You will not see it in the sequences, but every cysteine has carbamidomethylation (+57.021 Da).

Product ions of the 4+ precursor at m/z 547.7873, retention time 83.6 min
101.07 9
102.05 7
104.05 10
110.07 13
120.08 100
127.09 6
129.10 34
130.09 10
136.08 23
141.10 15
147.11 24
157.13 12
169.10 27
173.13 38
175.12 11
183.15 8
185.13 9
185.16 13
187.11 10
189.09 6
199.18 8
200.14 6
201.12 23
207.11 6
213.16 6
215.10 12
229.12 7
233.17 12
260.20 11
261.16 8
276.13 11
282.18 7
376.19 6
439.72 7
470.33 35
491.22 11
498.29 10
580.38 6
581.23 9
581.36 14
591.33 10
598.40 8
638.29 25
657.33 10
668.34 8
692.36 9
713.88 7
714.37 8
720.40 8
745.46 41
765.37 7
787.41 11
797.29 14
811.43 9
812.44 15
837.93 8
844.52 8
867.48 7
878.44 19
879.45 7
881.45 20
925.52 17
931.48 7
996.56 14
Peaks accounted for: 175.12 -> y1 +R, 878.44 -> y7, 439.72 -> y7(2+), 657.33 -> y12(2+), 713.88 -> y13(2+) +L, 787.41 -> y14(2+) +F, 837.93 -> y15(2+) +T, 881.45 -> y16(2+) +S, 215.10 -> b2 +VD, 187.11 -> a2, 102.05 -> Imm-E, 110.07 -> Imm-H, 120.08 -> Imm-F, 136.08 -> Imm-Y
Candidates, best first:
1. VDIVSTFLGAHAVPEEYKGR [highly likely, 90%]
Modified residues: none; Formula: C99H154N26O30; Calculated mass: 2187.1324 Da; Precursor mass error: -5.6 ppm; Protein match: Imidazolonepropionase (hutI, A0A6N2RDH4); Location: 177-196; Protein's organism: Bacteroides intestinalis; Precursor neutral mass: 2187.120 Da; Order not fixed by the main ion series: V1-D2, I3-V4, G9-V13, P14-G19

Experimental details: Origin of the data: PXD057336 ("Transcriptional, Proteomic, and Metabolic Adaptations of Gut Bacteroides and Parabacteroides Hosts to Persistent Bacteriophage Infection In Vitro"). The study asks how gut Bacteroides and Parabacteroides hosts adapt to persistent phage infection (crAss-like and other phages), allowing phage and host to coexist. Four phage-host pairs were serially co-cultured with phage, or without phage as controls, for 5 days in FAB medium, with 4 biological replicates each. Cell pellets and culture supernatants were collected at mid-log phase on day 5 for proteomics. Digestion protease: trypsin. Data were collected with HCD fragmentation on Orbitrap Exploris 480.